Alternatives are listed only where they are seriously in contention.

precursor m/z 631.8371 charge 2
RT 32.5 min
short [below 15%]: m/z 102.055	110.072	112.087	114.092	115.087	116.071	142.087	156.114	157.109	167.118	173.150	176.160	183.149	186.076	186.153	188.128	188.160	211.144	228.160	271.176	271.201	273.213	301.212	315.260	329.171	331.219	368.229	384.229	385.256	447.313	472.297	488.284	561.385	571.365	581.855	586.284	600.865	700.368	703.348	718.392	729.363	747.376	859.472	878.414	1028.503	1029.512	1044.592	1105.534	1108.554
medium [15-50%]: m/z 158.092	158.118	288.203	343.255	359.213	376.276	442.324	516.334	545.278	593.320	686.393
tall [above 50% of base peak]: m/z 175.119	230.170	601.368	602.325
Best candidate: (tmt)-AEDTTMPIR
Confidence in the match: near certain, 99%
Modifications: a TMT 6/10/11-plex tag on the N-terminus
Calculated mass: 1261.6539 Da
Precursor mass error: +4.5 ppm
Explained intensity: 33%
Cleavages seen: 5 of 8
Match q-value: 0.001
Protein: Heterochromatin protein 1-binding protein 3 (Hp1bp3, Q3TEA8)
Peak annotations:
175.119	y1
288.203	y2
385.256	y3
718.392	y6
545.278	b3
747.376	b5
878.414	b6
157.109	y1-H2O
158.092	y1-NH3
271.176	y2-NH3
368.229	y3-NH3
729.363	b5-H2O
273.213	a1
102.055	imm(E)
112.087	imm(R-NH3)
230.170	intact tag

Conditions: The sample material stems from Mus musculus. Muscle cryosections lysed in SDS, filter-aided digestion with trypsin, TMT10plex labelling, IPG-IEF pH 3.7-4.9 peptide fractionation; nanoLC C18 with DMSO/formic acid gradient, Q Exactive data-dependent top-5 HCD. Conditions of this sample: strain: C57BL/6 background; material: tibialis anterior muscle; health: mixed: healthy and Duchenne muscular dystrophy models; time: 16 weeks of age; multiplexed genotypes: wild type, mdx, mdx52 (3 mice each); fraction: IEF fraction 31. The protein sample was treated with trypsin for digestion. The peptide ions were fragmented by HCD; the mass spectrometer was Q Exactive.